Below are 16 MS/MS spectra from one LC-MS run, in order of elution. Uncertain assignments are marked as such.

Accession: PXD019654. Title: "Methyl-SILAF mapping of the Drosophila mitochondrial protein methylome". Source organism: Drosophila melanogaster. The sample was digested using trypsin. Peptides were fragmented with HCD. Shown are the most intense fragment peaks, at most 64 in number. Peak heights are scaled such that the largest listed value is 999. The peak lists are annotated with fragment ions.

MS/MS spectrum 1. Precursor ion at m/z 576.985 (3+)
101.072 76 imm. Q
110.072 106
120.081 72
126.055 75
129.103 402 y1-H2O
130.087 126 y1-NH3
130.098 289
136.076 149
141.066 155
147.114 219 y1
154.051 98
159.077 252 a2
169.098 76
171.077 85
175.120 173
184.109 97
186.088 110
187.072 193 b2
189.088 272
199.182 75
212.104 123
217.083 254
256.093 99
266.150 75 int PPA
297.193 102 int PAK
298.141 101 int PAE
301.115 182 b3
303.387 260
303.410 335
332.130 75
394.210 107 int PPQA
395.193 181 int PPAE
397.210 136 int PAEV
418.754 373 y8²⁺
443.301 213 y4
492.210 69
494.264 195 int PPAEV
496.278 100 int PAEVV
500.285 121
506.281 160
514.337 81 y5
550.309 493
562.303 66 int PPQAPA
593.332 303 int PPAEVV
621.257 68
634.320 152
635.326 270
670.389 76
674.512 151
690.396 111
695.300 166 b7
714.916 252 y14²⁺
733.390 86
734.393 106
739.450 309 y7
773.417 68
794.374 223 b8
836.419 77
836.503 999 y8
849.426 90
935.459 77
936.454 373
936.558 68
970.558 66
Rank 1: N[Deamidated]ANPPAEVVPPQAPAKK
Confidence: 80%
Competing matches: NAN[Deamidated]PPAEVVPPQAPAKK 20%
Protein: NADH dehydrogenase [ubiquinone] iron-sulfur protein 3, mitochondrial (ND-30, Q9VZU4)
Taxon: Drosophila melanogaster

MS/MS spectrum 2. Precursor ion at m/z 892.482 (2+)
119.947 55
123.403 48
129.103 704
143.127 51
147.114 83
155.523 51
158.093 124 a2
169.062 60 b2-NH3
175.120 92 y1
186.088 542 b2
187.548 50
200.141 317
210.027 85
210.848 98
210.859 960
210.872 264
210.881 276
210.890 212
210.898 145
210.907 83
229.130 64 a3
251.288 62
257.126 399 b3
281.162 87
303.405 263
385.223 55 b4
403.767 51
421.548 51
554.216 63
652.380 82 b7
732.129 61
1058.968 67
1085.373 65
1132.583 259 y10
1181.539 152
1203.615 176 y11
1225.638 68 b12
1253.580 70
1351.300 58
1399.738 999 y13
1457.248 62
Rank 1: NAAKPVAPYNQAVVADR
Confidence: 90%
Competing matches: none
PTMs: none
Chemical formula: C78H126N24O24
Protein: RutC family protein UK114 (UK114, Q9V3W0)
Taxon: Drosophila melanogaster
Residues the ladder does not order: N1-A2, P5-V6, P8-A12, V13-D16

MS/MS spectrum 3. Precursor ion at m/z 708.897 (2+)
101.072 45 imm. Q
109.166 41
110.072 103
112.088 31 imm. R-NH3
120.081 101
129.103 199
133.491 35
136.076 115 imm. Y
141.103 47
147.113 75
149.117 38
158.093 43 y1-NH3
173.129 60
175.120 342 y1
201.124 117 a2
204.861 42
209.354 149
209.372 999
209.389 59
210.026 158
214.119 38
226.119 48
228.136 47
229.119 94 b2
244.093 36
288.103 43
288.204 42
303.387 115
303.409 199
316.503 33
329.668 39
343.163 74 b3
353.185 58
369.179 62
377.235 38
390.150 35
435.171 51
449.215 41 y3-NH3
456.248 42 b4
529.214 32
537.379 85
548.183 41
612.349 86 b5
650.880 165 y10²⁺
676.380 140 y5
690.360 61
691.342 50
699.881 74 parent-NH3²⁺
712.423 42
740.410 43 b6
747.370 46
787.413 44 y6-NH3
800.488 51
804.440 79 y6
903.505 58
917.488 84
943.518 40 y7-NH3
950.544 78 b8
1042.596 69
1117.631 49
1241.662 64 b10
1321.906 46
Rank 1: DLNLRQPIYQR selected as M+1
Confidence: 99%
Competing matches: none
PTMs: none
Chemical formula: C62H102N20O18
Residues the ladder does not order: P7-I8, Y9-Q10

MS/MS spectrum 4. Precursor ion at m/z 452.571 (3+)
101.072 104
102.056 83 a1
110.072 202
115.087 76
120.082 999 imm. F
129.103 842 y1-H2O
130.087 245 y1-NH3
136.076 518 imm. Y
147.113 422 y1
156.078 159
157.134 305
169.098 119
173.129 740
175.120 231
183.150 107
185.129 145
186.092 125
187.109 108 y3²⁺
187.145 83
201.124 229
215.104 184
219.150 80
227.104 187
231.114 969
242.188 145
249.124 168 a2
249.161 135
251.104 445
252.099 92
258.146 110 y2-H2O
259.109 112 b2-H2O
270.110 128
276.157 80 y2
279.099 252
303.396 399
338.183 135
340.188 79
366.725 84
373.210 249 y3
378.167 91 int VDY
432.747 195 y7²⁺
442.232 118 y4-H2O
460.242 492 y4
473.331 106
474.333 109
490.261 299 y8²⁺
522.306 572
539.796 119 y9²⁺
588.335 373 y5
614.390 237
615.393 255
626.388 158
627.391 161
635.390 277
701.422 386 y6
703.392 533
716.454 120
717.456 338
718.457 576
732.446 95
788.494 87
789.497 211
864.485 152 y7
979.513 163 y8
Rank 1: EFVDYLKSPEK selected as M+1
Confidence: 99%
Competing matches: none
PTMs: none
Chemical formula: C63H95N13O20
Protein: EG:100G10.7 protein (Spg7, O76867)
Taxon: Drosophila melanogaster
Residues the ladder does not order: E1-F2

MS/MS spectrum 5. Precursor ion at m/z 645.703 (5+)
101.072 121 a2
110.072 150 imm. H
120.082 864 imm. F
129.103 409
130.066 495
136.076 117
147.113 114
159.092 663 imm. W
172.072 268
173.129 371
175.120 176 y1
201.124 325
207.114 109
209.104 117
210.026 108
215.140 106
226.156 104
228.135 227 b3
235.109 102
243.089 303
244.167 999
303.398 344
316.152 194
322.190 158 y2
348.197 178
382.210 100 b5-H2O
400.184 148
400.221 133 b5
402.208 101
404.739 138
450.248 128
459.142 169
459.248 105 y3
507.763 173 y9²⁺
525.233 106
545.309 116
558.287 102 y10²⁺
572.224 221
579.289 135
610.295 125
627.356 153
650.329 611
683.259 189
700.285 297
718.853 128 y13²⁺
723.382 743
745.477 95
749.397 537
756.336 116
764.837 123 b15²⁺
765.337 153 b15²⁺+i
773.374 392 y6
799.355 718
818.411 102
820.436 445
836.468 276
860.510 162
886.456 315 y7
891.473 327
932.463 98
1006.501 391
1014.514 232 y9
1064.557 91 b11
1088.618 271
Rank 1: GAVTAVKDQGHC[Carbamidomethyl]GSC[Carbamidomethyl]WAFSSTGALEGQHFR selected as M+3
Confidence: 90%
Competing matches: none
PTMs: carbamidomethylation on C12 and carbamidomethylation on C15
Chemical formula: C137H205N43O44S2
Residues the ladder does not order: G1-V3, T4-A5, V6-H11, C12-C15, W16-A17, F18-S20, G22-A23, E25-Q27

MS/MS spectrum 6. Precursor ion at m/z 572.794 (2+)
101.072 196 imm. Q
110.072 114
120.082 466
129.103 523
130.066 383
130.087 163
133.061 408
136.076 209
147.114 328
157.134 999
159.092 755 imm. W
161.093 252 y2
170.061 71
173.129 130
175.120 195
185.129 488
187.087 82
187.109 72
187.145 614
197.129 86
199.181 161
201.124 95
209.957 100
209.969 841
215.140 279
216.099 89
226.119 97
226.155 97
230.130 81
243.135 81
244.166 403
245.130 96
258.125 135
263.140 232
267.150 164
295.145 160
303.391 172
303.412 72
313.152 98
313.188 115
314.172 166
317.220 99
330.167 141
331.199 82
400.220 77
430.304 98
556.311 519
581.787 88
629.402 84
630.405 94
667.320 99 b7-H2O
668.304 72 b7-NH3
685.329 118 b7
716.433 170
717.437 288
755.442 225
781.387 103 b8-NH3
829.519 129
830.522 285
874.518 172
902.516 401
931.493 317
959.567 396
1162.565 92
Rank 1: TANQAQALWAA
Confidence: 50%
Competing matches: none

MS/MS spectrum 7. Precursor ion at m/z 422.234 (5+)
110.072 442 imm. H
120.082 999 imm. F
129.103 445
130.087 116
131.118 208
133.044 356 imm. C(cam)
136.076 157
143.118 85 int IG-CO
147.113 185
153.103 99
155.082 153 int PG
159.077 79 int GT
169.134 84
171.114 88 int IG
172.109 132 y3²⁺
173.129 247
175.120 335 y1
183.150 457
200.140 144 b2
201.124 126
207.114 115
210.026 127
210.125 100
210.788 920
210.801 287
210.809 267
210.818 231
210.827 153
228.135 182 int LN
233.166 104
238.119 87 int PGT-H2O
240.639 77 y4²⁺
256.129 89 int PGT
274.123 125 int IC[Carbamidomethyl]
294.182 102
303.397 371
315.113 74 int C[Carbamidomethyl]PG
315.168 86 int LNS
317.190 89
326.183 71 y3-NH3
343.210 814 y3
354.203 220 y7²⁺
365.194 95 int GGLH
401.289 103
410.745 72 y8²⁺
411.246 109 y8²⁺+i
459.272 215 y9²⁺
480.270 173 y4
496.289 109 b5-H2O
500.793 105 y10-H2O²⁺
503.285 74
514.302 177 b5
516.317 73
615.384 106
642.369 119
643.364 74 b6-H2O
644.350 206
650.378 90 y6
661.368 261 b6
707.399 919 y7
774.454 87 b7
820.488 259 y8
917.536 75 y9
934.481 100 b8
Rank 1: AKLNSFIC[Carbamidomethyl]PGTPIGGLHPAR selected as M+1
Confidence: 99%
Competing matches: none
PTMs: carbamidomethylation on C8
Chemical formula: C94H152N28O25S
Residues the ladder does not order: A1-K2, L3-S5, P9-T11, G15-L16, P18-A19

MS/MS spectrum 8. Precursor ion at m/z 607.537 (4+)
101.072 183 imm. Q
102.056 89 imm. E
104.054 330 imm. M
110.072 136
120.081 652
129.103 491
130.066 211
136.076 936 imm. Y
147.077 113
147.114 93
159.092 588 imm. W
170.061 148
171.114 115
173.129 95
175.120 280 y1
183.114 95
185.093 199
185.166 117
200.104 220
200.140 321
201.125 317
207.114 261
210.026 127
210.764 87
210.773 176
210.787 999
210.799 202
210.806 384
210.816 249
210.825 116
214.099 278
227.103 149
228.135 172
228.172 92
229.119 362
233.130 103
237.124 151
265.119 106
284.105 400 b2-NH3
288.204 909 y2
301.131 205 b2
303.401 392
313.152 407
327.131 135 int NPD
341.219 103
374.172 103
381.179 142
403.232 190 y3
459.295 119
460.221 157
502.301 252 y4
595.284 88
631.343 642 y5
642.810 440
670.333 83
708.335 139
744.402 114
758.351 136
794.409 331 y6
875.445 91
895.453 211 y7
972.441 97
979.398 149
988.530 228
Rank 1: WNPDNAGEKPYMQTYEVDLR selected as M+1
Confidence: 85%
Competing matches: none
PTMs: none
Chemical formula: C107H156N28O35S
Protein: Succinate dehydrogenase [ubiquinone] iron-sulfur subunit, mitochondrial (SdhB, P21914)
Taxon: Drosophila melanogaster
Residues the ladder does not order: W1-N2, P3-Q13

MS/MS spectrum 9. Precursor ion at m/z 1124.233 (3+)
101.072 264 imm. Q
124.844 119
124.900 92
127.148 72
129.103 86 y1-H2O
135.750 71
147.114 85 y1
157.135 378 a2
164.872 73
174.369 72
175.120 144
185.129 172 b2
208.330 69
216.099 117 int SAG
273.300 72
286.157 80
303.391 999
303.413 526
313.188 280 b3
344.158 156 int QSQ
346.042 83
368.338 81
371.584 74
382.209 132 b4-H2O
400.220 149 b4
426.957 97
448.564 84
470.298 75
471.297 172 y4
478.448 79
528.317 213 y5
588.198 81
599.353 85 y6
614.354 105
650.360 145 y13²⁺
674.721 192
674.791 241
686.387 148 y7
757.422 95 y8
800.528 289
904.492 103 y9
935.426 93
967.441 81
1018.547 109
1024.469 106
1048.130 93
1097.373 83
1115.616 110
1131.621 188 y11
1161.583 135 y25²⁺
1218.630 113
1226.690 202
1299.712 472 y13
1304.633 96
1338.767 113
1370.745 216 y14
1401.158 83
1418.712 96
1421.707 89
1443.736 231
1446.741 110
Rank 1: AIQSQYDQLGGSSQAHNGGVAPALNFASAGPVQK selected as M+2
Confidence: 65%
Competing matches: AIQSQYDQ[Deamidated]LGGSSQAHNGGVAPALNFASAGPVQK selected as M+1 10%; AIQSQYDQLGGSSQAHN[Deamidated]GGVAPALNFASAGPVQK selected as M+1 10%
Protein: LD41821p (TwdlL, Q9VBD9)
Taxon: Drosophila melanogaster

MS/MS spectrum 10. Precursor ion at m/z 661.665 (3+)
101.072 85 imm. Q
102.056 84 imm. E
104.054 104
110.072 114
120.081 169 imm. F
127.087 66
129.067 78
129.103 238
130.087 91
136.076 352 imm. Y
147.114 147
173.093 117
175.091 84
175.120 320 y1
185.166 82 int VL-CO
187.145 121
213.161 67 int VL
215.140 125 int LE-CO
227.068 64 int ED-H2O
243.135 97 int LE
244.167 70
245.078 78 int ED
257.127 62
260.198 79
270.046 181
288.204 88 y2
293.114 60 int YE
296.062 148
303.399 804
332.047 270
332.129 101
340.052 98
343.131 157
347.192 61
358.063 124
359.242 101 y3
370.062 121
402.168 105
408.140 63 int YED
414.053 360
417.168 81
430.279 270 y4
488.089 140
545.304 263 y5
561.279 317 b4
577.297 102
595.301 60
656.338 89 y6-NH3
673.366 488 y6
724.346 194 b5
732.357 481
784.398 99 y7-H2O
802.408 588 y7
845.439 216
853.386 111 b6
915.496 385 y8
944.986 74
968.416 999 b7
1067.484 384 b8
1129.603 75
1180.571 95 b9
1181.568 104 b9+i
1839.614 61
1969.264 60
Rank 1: REFQYEDVLEQDAALR selected as M+1
Confidence: 99%
Competing matches: none
PTMs: none
Chemical formula: C86H132N24O30
Residues the ladder does not order: R1-Q4

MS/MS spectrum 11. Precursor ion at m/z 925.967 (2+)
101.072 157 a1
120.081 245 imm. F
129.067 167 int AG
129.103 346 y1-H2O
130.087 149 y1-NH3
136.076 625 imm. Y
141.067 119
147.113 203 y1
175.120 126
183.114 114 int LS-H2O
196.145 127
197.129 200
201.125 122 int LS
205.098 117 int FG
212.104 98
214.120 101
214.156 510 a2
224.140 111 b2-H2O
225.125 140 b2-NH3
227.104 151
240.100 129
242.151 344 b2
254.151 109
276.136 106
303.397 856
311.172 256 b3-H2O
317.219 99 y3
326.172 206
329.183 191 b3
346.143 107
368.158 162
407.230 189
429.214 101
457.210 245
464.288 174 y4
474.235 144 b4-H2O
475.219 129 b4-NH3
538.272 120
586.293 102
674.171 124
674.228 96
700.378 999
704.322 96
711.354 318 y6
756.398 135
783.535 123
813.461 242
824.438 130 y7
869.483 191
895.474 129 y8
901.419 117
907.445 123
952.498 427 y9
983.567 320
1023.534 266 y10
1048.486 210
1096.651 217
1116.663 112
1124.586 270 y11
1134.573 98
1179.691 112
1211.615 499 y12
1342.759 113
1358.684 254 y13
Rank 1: QLSYFSTAGALC[Carbamidomethyl]SFGLK selected as M+1
Confidence: 99%
Competing matches: none
PTMs: carbamidomethylation on C12
Chemical formula: C84H128N20O25S
Protein: valine--tRNA ligase (ValRS-m, Q9VSR7)
Taxon: Drosophila melanogaster
Residues the ladder does not order: Q1-L2, C12-S13, G15-L16

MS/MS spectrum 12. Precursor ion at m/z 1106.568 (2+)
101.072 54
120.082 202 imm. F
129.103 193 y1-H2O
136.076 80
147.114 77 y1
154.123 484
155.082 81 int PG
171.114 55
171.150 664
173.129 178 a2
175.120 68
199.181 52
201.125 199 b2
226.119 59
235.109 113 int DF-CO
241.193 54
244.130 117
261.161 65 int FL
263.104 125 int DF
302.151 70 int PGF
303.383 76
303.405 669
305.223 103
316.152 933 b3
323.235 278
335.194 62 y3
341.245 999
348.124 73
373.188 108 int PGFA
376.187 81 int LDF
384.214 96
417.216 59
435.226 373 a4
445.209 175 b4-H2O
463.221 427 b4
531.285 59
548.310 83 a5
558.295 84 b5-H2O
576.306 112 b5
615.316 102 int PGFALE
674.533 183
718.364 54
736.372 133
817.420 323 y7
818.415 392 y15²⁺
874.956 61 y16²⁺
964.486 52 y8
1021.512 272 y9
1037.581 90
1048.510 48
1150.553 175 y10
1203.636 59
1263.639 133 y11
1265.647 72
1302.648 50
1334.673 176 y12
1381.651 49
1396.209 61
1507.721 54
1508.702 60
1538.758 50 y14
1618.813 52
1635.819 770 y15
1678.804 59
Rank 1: SLDFLPGFALEGFPNRDSTK selected as M+1
Confidence: 99%
Competing matches: none
PTMs: none
Chemical formula: C101H151N25O31
Residues the ladder does not order: S1-L2, G7-F8, P14-D17, S18-T19

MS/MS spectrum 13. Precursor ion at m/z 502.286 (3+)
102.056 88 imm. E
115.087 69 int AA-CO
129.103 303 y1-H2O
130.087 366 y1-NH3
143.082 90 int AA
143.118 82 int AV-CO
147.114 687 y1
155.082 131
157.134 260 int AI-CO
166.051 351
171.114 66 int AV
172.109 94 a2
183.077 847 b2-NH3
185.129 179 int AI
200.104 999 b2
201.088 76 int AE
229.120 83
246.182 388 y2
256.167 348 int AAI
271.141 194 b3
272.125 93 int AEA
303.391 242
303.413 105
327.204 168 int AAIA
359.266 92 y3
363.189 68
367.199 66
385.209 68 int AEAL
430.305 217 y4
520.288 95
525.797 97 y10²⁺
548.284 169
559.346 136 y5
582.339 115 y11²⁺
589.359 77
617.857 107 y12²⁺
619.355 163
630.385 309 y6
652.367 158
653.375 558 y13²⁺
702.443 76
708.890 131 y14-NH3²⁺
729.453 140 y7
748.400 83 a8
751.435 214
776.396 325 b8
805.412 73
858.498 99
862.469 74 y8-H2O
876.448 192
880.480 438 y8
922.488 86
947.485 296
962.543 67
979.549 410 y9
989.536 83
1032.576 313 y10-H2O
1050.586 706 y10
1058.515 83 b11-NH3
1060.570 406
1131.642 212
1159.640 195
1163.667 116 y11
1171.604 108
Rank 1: AQAAIAVEVAEALVK + a sodium ion in place of a proton (+21.982 Da) (site open)
Confidence: 90%
Competing matches: none
Protein: ATP synthase F(1) complex subunit delta, mitochondrial (ATPsyndelta, Q9W2X6)
Taxon: Drosophila melanogaster

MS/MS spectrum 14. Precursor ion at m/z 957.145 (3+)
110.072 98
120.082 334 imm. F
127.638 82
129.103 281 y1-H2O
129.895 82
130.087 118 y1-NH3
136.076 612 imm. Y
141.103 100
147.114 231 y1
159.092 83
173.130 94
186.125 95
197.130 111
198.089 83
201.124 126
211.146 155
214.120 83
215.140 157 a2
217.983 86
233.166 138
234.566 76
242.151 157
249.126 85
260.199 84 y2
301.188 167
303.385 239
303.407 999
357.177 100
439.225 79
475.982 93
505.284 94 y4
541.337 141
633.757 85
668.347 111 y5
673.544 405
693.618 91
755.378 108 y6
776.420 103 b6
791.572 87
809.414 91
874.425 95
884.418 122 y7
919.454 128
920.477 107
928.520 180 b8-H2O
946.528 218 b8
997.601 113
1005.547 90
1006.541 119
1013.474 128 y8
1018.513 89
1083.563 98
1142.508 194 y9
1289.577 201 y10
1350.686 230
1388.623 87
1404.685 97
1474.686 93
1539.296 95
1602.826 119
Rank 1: ELYKELGLPSTYAIFEEESYNMIK selected as M+2
Confidence: 90%
Competing matches: none
PTMs: none
Chemical formula: C132H199N27O42S
Protein: Farnesyl pyrophosphate synthase (Fpps, Q7KN61)
Taxon: Drosophila melanogaster
Residues the ladder does not order: E1-L6, G7-L8, P9-I14, N21-M22

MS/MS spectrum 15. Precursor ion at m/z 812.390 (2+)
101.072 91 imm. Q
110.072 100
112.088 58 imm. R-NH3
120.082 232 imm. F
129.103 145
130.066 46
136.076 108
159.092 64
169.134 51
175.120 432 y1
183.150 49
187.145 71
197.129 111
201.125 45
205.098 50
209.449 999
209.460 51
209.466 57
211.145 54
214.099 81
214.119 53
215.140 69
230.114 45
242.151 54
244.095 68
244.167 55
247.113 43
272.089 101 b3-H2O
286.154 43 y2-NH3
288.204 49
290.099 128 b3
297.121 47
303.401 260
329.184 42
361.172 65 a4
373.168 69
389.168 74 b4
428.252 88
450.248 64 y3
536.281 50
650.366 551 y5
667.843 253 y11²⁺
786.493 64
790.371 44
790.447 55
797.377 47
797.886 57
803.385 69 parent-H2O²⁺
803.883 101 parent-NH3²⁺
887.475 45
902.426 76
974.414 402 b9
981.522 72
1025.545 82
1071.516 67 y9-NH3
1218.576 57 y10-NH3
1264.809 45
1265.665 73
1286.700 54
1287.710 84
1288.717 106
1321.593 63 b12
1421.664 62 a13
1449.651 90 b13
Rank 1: SSDVFSTIDSIFQR and a sodium ion in place of a proton (+21.982 Da), position not fixed by the fragments
Confidence: 40%
Competing matches: none

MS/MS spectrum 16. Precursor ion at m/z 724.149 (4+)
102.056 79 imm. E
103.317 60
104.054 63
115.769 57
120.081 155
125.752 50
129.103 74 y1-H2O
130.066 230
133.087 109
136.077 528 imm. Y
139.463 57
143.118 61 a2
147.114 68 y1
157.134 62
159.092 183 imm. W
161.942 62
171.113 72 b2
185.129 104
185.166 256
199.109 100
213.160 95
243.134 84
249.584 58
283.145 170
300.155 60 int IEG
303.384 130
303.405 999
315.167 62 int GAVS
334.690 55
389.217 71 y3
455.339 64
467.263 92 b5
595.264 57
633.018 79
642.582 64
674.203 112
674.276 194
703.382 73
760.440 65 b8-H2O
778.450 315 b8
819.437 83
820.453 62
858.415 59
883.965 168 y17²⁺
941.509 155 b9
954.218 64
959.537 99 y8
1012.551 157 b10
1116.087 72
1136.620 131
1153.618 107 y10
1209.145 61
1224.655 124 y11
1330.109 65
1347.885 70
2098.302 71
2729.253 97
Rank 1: LGPQAPTIYAIEGAVSVAGHALSWLQNK selected as M+2
Confidence: 90%
Competing matches: none
PTMs: none
Chemical formula: C132H207N35O38
Protein: glycerol kinase (Gk2, Q961K9)
Taxon: Drosophila melanogaster
Residues the ladder does not order: L1-G2, P3-A5, P6-I8, E12-V17, G19-H20, A21-L25, Q26-N27